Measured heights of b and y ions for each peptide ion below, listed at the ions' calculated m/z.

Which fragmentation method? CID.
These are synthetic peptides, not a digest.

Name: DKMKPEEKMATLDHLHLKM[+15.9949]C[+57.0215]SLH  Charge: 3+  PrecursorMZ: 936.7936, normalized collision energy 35
269.161 1 y2
332.133 1 y5++
356.193 2 y3
365.184 1 b6++
375.170 14 b3
396.181 1 y6++
503.265 11 b4
516.224 3 y4
521.252 2 y8++
559.273 1 b9++
577.794 3 y9++
600.317 2 b5
645.315 1 b11++
646.324 24 y10++
663.259 5 y5
701.857 2 b12++
703.837 2 y11++
729.360 3 b6
759.371 5 b13++
760.379 4 y12++
791.354 11 y6
810.903 4 y13++
827.900 7 b14++
846.421 3 y14++
858.403 8 b7
884.442 22 b15++
904.438 15 y7
911.942 6 y15++
952.971 12 b16++
975.989 7 y16++
986.498 4 b8
1009.514 14 b17++
1040.510 7 y17++
1041.497 19 y8
1073.561 10 b18++
1105.032 3 y18++
1117.538 3 b9
1147.079 3 b19++
1154.581 100 y9
1188.575 1 b10
1227.094 1 b20++
1270.610 7 b21++
1289.623 1 b11
1291.640 8 y10
1402.707 4 b12
1406.667 2 y11
1517.734 10 b13
1519.751 8 y12
1620.798 1 y13
1654.793 1 b14
1691.836 1 y14
1767.877 1 b15
1822.876 1 y15
1904.936 1 b16
1950.971 1 y16

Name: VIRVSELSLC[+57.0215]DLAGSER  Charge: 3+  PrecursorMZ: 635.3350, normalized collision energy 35
185.134 1 b3++
196.100 1 y3++
213.160 1 b2
260.130 2 y5++
278.184 1 b5++
304.162 4 y2
316.672 1 y6++
342.706 1 b6++
369.261 4 b3
374.185 3 y7++
391.194 18 y3
399.248 3 b7++
442.764 4 b8++
448.215 94 y4
454.201 15 y8++
468.329 4 b4
499.306 9 b9++
510.743 12 y9++
519.252 50 y5
554.259 8 y10++
555.361 6 b5
579.321 25 b10++
610.801 6 y11++
632.336 1 y6
636.834 1 b11++
675.322 5 y12++
684.404 20 b6
693.376 49 b12++
718.838 3 y13++
728.895 100 b13++
747.363 23 y7
757.406 27 b14++
768.372 3 y14++
797.488 23 b7
800.922 13 b15++
846.423 6 y15++
865.443 9 b16++
884.520 12 b8
907.394 34 y8
997.604 10 b9
1020.478 3 y9
1107.510 2 y10
1157.635 1 b10
1272.662 3 b11

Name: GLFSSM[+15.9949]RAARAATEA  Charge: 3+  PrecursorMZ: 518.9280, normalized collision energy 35
171.113 4 b2
219.098 1 y2
318.181 3 b3
320.145 2 y3
345.182 1 y7++
380.701 1 y8++
391.182 1 y4
398.195 1 b7++
405.213 3 b4
433.713 2 b8++
458.752 1 y9++
462.219 46 y5
469.232 2 b9++
492.245 2 b5
532.269 2 y10++
547.282 1 b10++
575.785 9 y11++
582.801 1 b11++
618.319 4 b12++
618.321 4 y6
619.301 20 y12++
639.281 2 b6
668.843 15 b13++
689.358 1 y7
692.836 89 y13++
733.364 100 b14++
749.378 1 y14++
760.395 1 y8
795.382 1 b7
866.419 1 b8
916.496 1 y9
937.456 1 b9